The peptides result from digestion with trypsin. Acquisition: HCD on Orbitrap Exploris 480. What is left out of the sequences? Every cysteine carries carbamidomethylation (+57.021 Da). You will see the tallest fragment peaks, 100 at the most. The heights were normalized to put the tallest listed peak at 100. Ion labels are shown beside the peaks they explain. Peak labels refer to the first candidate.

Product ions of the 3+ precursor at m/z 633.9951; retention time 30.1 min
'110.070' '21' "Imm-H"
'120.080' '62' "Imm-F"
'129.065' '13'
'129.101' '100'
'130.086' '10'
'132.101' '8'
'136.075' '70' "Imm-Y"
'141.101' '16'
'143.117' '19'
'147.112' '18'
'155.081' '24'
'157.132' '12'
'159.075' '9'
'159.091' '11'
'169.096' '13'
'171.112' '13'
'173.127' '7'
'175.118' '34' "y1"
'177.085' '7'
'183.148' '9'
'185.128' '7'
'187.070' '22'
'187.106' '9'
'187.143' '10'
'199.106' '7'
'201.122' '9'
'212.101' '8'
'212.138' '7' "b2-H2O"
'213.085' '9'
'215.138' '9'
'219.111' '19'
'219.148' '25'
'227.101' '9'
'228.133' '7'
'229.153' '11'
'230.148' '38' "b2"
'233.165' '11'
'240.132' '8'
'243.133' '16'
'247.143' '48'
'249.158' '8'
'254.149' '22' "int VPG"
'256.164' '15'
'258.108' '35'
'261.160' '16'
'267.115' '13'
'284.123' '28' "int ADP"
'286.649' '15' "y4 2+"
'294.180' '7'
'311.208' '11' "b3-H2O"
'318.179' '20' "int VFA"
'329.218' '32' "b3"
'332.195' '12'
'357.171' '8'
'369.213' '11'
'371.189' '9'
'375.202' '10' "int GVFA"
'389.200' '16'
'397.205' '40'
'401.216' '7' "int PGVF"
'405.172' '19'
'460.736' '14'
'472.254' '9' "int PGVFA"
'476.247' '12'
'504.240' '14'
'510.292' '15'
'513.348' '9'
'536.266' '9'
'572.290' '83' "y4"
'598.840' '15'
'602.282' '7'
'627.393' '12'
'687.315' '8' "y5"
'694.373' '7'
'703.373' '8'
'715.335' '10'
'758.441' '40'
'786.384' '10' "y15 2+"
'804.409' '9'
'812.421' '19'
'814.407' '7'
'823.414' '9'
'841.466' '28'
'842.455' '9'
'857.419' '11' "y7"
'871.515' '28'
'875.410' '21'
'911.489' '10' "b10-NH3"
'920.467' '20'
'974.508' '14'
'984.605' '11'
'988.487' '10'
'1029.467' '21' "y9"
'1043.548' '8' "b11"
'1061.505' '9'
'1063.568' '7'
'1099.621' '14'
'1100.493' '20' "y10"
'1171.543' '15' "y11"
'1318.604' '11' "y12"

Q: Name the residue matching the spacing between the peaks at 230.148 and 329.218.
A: The spacing comes out at 99.070. That corresponds to valine (V), residue mass 99.068.

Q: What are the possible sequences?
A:
- TKVPGVFAAGDVADPHYR 99%

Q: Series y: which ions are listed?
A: y1, y4, y5, y7, y9, y10, y11, y12 and y15.

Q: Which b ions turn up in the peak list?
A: b2, b3 and b11.

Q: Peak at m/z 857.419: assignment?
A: The annotation at m/z 857.419 is y7, which stands for the last 7 residues (VADPHYR), charge 1+.